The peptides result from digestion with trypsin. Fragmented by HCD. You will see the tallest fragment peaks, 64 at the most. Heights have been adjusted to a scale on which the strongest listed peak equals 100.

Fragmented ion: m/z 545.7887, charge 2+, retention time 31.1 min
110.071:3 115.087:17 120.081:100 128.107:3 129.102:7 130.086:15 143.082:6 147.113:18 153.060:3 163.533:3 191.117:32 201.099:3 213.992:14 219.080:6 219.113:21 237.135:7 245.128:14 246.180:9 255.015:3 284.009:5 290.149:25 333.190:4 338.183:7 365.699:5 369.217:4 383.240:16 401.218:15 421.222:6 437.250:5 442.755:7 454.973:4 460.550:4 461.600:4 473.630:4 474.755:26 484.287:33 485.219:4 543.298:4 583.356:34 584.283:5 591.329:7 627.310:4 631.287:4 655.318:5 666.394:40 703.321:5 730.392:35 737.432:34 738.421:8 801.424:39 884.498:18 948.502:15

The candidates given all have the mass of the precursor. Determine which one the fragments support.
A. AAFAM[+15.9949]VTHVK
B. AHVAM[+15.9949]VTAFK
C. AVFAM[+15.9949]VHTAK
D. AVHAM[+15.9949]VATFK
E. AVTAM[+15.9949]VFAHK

Option A, AAFAM[+15.9949]VTHVK. Ion matches (b and y): 13 for A, 1 for B, 1 for C, 1 for D and 1 for E.

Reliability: 99%
Fragment matches:
- 110.071: H immonium
- 115.087: a2
- 120.081: F immonium
- 129.102: y1-H2O
- 130.086: y1-NH3
- 143.082: b2
- 147.113: y1
- 191.117: internal AF-CO
- 219.080: internal AM[+15.9949]
- 219.113: internal AF
- 237.135: internal HV
- 246.180: y2
- 290.149: b3
- 338.183: internal VTH
- 365.699: y6(2+)
- 369.217: y7-CH4SO(2+)
- 383.240: y3
- 401.218: y7(2+)
- 437.250: internal VTHV
- 442.755: y8-CH4SO(2+)
- 474.755: y8(2+)
- 484.287: y4
- 485.219: internal M[+15.9949]VTH
- 583.356: y5
- 666.394: y6-CH4SO
- 730.392: y6
- 737.432: y7-CH4SO
- 801.424: y7
- 884.498: y8-CH4SO
- 948.502: y8